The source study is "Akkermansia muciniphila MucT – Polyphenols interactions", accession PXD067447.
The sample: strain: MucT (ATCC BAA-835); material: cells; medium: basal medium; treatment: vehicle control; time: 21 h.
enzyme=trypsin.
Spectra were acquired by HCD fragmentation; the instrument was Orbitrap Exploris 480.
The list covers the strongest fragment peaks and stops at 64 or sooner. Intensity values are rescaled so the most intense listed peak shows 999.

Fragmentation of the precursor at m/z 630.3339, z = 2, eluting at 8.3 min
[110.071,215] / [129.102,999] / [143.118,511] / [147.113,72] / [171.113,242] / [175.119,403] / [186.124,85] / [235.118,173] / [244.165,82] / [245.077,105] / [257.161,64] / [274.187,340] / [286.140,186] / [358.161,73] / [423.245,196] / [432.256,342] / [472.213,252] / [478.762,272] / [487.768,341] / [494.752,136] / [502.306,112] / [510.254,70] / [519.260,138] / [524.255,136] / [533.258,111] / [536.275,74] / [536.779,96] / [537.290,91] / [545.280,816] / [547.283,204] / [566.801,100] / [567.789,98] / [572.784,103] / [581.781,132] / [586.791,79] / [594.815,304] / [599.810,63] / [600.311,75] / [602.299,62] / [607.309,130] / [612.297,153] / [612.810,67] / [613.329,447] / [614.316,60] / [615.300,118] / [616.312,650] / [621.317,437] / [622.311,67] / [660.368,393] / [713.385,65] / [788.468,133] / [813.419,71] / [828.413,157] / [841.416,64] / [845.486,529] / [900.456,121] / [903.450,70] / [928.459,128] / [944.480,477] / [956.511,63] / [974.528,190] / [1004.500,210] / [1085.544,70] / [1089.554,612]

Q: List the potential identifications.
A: AVDEGKLDKER
Estimated confidence: 99%

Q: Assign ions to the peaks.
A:
mz,ion
175.119,y1 +R
432.256,y3 +KE
547.283,y4 +D
660.368,y5 +L
788.468,y6 +K
845.486,y7 +G
423.245,y7^2
974.528,y8 +E
487.768,y8^2
1089.554,y9 +D
545.280,y9^2
594.815,y10^2 +V
171.113,b2 +AV
286.140,b3 +D
713.385,b7
828.413,b8 +D
956.511,b9 +K
478.762,b9^2
1085.544,b10 +E
536.275,y9-H2O^2
143.118,a2
186.124,int(GK)
245.077,int(DE)
536.779,y9-H2O^2 M+1

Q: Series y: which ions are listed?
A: y1, y3, y4, y5, y6, y7, y8, y9 and y10.

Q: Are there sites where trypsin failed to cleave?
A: 2, after K6 and K9.

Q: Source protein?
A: Small ribosomal subunit biogenesis GTPase RsgA (rsgA, B2UNU0), residues 305 to 315.